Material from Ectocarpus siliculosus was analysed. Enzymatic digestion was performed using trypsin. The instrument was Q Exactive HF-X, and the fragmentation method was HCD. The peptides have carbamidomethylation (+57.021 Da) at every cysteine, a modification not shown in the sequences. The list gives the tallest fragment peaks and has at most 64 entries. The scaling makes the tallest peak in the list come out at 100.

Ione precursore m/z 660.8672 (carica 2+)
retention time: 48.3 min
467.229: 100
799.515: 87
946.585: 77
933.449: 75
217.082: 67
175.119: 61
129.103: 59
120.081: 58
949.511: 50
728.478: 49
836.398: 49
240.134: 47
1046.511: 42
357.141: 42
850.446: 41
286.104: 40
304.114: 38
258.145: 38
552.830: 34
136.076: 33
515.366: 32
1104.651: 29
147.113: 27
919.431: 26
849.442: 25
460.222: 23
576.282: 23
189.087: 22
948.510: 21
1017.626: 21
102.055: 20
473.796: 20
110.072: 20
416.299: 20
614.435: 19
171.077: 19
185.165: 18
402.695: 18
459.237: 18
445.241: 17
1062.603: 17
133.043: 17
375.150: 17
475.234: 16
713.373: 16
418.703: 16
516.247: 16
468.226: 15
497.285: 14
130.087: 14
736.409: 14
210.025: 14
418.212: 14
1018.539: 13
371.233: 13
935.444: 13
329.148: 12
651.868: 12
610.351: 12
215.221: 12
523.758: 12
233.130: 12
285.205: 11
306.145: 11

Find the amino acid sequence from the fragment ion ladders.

In neutral form, the 2+ precursor at m/z 660.8672 has a mass of 1319.720 Da.

y-ion ladder, read starting at the C-terminus, from H2O plus a proton (19.018):
y1 175.119: +156.101 = R
y3 416.299: +241.180 = tentatively K + L/I, order unknown
y4 515.366: +99.067 = V
y5 614.435: +99.069 = V
y6 728.478: +114.043 = N
y7 799.515: +71.037 = A
y8 946.585: +147.070 = F
y9 1017.626: +71.041 = A
y10 1104.651: +87.025 = S
End of the y ladder to MH+: 216.08 = tentatively D + T, or E + S, order unknown

b fragments, read from the N-terminus, starting with one proton (1.007):
b2 217.082: +216.075 = tentatively D + T, or E + S, order unknown
b3 304.114: +87.032 = S
b4 375.150: +71.036 = A

So far the sequence reads <216.075>SAFANVV<241.180>R, with masses in place of the unread parts.

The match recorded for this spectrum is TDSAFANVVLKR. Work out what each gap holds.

Gap 216.075 -> TD (216.075)
Gap 241.180 -> LK (241.179)
Calculated mass 1319.720 Da; observed 1319.720 Da.

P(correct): 99%
Labelled peaks:
799.515 y7
946.585 y8
217.082 b2
175.119 y1
120.081 Imm-F
728.478 y6
357.141 b4-H2O
286.104 b3-H2O
304.114 b3
552.830 y10 2+
515.366 y4
1104.651 y10
189.087 a2
1017.626 y9
473.796 y8 2+
416.299 y3
614.435 y5
375.150 b4
651.868 precursor-H2O 2+
285.205 y2-H2O
306.145 SAF internal